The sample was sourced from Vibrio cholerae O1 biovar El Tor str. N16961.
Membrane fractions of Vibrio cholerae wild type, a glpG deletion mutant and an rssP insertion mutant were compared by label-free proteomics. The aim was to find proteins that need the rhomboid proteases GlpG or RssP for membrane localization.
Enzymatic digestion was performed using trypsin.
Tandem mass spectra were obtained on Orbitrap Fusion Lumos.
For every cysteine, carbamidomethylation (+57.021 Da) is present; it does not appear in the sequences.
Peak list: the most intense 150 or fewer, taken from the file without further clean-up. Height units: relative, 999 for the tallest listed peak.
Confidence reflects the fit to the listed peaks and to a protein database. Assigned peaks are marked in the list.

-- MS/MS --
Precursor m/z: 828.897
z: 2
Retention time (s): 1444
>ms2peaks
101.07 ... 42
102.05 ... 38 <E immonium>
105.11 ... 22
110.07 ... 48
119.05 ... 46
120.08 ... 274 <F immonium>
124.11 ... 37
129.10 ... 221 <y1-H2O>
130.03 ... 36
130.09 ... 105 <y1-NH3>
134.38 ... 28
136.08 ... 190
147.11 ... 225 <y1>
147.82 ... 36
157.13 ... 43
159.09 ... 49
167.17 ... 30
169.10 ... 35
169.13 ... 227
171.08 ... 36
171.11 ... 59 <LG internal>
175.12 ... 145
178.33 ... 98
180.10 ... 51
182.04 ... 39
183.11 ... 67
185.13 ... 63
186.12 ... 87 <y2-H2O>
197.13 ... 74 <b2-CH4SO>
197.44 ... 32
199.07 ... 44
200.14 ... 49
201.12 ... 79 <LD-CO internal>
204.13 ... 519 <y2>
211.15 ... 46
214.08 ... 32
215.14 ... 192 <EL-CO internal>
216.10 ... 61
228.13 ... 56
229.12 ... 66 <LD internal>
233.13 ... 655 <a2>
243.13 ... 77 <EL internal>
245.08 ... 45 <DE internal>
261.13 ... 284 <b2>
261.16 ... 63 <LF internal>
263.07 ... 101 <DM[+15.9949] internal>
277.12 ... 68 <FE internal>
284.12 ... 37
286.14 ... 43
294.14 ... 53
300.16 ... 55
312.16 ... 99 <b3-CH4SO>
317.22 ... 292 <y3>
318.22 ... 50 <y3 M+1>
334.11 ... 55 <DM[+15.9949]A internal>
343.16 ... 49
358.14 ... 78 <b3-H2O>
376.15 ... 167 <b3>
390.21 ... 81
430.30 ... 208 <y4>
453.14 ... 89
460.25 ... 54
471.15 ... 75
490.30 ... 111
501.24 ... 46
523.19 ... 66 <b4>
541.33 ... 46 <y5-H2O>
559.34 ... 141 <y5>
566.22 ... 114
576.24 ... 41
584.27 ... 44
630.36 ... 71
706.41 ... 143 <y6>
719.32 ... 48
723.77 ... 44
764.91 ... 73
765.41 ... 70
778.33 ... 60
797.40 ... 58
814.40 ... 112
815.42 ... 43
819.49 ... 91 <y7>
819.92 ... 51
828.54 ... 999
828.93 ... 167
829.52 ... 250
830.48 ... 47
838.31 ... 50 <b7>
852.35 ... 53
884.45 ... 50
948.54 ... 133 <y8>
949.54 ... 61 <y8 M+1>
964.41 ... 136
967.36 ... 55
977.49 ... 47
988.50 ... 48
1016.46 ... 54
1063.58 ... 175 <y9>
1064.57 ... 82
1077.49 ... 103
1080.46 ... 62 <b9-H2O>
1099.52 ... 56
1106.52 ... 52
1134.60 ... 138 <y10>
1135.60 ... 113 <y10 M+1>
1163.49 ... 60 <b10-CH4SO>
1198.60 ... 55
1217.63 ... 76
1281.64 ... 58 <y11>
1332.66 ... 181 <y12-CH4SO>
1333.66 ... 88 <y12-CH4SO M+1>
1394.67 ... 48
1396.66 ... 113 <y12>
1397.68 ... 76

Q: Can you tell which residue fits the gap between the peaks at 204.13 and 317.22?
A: The step is 113.09; leucine or isoleucine (L/I) has residue mass 113.08 and matches it.

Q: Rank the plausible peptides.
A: M[+15.9949]LDM[+15.9949]ADELFELLGK, confident, 99%